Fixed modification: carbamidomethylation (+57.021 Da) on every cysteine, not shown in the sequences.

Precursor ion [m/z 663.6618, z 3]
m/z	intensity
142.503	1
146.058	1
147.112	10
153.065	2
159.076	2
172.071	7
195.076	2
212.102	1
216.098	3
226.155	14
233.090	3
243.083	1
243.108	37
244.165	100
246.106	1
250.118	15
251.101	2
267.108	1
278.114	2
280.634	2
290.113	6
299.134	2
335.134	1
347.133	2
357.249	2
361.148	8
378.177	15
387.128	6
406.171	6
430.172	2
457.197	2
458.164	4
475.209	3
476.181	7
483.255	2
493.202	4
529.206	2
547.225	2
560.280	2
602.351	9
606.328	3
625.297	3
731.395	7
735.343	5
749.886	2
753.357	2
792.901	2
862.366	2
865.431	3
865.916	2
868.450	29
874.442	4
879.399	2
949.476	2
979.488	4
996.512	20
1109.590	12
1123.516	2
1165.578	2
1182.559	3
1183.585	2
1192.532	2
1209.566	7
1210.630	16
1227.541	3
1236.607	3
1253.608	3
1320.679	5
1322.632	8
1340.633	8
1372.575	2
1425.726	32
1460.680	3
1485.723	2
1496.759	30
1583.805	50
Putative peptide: AGNYSASQTIQHEGSTIPK
Conf.: 0.99
Also possible: n/a
Theoretical neutral mass: 1987.9599 Da | Neutral mass: 1987.964 Da | Order taken from the database: A1-N3, S7-Q8, G14-T16
Fragment annotation: {"147.112": "y1", "159.076": "int. SA", "172.071": "int. GN", "216.098": "int. SQ", "226.155": "y2-H2O", "233.090": "int. YS-H2O", "243.108": "b3", "244.165": "y2", "246.106": "int. SAS", "250.118": "int. NY-CO", "251.101": "int. YS", "267.108": "int. HE", "278.114": "int. NY", "335.134": "int. GNY", "357.249": "y3", "378.177": "a4", "406.171": "b4", "476.181": "b5-NH3", "493.202": "b5", "602.351": "y6", "731.395": "y7", "862.366": "b9-H2O", "868.450": "y8", "979.488": "y9-NH3", "996.512": "y9", "1109.590": "y10", "1210.630": "y11", "1320.679": "y12-H2O", "1425.726": "y13", "1496.759": "y14", "1583.805": "y15"}

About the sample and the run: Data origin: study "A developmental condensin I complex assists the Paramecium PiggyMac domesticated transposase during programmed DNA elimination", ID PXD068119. In terms of species, the sample is from Paramecium tetraurelia. The proteins were cleaved with trypsin. Instrument of acquisition: timsTOF Pro 2.